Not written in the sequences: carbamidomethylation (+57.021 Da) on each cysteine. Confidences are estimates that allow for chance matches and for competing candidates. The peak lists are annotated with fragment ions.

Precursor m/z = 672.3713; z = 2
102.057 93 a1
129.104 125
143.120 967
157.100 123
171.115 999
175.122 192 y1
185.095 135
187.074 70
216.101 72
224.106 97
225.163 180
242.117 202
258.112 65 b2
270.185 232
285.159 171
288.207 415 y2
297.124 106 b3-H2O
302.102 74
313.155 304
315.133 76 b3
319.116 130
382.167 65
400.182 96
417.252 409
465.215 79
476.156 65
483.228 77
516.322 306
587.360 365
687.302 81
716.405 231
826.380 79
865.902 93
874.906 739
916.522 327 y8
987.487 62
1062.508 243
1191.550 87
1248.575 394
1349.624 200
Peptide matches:
1. EQGIPELTSTLR	strong, 90%
Modifications: none; Formula: C57H98N16O21; Calculated monoisotopic mass: 1342.7092 Da; Explained intensity: 14%; Bonds covered: 5 of 11; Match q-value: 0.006; From protein: Hydrolase (BTBSAS_300013, A0A1D2KFI1); Taxon: Brochothrix thermosphacta; Residues whose order the peaks leave open: E1-Q2, P5-T10

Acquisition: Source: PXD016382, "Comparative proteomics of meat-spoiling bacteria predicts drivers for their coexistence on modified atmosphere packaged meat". The sample: material: bacterial cells; medium: meat simulation medium; time: exponential growth phase. Protein digestion was performed with trypsin. The instrument was Q Exactive HF-X, and the fragmentation method was HCD.